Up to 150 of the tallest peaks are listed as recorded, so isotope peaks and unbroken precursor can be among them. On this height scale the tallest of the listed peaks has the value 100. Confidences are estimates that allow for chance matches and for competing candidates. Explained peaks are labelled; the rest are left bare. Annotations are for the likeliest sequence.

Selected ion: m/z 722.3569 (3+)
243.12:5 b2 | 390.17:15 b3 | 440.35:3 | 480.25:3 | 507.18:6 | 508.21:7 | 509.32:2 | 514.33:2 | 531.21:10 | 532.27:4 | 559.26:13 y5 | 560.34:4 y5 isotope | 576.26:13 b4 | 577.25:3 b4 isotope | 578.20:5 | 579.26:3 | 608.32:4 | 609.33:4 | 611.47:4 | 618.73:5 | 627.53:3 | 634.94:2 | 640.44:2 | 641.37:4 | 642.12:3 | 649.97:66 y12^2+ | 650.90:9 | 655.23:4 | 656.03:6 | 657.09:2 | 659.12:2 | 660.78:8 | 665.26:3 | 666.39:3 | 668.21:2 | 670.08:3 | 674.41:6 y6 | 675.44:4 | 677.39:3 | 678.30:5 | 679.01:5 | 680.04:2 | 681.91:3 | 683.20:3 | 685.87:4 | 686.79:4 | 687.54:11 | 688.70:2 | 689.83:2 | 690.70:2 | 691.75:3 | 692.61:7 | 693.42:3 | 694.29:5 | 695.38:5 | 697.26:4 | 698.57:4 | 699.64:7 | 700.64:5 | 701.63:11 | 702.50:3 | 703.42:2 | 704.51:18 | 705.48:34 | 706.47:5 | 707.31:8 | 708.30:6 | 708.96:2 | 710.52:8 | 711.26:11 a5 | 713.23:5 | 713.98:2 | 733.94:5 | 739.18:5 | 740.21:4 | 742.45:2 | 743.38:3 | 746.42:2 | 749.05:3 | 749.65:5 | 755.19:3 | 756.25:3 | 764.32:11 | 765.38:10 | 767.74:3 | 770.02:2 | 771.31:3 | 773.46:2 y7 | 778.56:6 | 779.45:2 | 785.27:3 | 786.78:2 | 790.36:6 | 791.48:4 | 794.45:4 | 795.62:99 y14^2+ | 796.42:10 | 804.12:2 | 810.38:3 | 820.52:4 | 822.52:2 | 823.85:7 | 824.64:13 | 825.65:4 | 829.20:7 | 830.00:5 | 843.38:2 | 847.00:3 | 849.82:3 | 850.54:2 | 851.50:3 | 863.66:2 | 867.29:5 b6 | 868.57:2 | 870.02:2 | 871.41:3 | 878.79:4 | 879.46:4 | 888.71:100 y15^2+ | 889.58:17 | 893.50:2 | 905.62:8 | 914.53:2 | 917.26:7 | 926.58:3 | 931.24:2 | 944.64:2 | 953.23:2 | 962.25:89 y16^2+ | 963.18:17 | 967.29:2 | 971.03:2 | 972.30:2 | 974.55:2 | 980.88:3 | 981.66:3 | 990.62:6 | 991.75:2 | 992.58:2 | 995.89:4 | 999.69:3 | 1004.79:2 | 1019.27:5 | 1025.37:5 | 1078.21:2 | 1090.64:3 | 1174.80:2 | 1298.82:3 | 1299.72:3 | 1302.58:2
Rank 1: [Carbamidomethyl]-ANFWYQPSFHGVDLSALR
Est. probability: 90%
Alternative assignments: n/a
PTMs: carbamidomethylation on the N-terminus
Calculated monoisotopic mass: 2164.0490 Da
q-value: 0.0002
Source protein: Histone-arginine methyltransferase CARM1 (Carm1, Q4AE70)
Protein's organism: Rattus norvegicus
Stretches of unproven order: A1-N2, Y5-Q6, P7-G11, L14-R18

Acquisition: The sample originates from Rattus norvegicus. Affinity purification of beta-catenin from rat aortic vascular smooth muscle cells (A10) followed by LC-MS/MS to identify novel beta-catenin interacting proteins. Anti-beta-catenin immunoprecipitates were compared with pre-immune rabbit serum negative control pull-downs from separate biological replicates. Sample details: strain: A10 (ATCC CRL-1476); material: aortic vascular smooth muscle cells; medium: high glucose DMEM with 10% fetal bovine serum; treatment: rabbit serum control pull-down; extract: immunoprecipitate eluate. Protease: trypsin. Mass spectrometer LTQ Orbitrap Elite, fragmentation CID. MS2 resolution: low (0.5 m/z tolerance).